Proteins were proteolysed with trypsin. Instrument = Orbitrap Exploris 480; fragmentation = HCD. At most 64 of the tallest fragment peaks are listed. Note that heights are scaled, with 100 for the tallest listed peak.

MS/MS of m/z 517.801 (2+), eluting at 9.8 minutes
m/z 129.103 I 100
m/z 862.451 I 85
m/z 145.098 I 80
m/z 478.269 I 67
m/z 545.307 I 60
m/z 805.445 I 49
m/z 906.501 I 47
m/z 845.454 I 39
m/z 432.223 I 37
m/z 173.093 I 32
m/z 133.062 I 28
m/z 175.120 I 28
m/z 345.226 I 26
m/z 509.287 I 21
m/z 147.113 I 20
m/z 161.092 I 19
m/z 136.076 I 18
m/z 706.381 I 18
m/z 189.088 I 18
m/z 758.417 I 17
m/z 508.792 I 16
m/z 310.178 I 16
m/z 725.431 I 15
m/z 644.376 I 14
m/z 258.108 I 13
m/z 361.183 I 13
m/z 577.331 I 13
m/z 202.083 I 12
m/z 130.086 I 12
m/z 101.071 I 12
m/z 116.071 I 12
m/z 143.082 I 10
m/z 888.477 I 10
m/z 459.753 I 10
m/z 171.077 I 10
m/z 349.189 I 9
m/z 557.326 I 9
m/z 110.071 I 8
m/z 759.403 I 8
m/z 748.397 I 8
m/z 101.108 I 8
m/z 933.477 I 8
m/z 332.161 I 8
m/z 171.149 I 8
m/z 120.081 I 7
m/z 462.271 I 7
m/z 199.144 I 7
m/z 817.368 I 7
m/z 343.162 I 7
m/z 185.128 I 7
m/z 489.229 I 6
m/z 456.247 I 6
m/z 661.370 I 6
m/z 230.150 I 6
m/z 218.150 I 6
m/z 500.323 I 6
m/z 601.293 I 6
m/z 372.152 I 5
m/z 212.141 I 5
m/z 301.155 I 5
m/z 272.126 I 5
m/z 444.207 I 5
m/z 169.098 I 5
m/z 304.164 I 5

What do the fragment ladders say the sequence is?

Charge 2+ and m/z 517.801 put the neutral mass of the precursor at 1033.587 Da.

The y-ion series, read from the C-terminus, with a start of 19.018 (water plus a proton):
y1 147.113: +128.095 = K
y2 310.178: +163.065 = Y
y4 478.269: +168.091 = a mass that would fit A + P
y5 577.331: +99.062 = V
y6 706.381: +129.050 = E
y7 805.445: +99.064 = V
y8 906.501: +101.056 = T
Subtract the last y ion from the whole peptide (MH+): 128.09 = K

b-ion series, N-terminus onward, starting at 1.007 (a proton):
b2 230.150: +229.143 = a mass that would fit K + T
b? 557.326: +327.176 = residues left unassigned
b? 725.431: +168.105 = a mass that would fit A + P
b? 888.477: +163.046 = Y
Between the last b ion and the whole peptide (MH+ - H2O): 128.11 = K

Sequence with mass gaps: KTVEV<168.105>YK.

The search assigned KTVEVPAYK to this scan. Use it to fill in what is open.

168.105: PA, 168.090 by calculation
Peptide mass: 1033.581 Da (calculated).

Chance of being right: 0.99
Identified fragments: 147.113 [y1+], 310.178 [y2+], 478.269 [y4+], 577.331 [y5+], 706.381 [y6+], 805.445 [y7+], 906.501 [y8+], 230.150 [b2+], 557.326 [b5+], 725.431 [b7+], 888.477 [b8+], 129.103 [y1-H2O+], 130.086 [y1-NH3+], 212.141 [b2-H2O+], 101.108 [a1+], 508.792 [parent-H2O++], 509.287 [parent-NH3++], 332.161 [internal-PAY], 136.076 [imm(Y)]
Probably mixed in: STSNVLAGER [z=2] - 175.120 [y1+], 189.088 [b2+], 304.164 [y2+], 361.183 [y3+], 432.223 [y4+], 489.229 [b5+], 545.307 [y5+], 644.376 [y6+], 758.417 [y7+], 845.454 [y8+]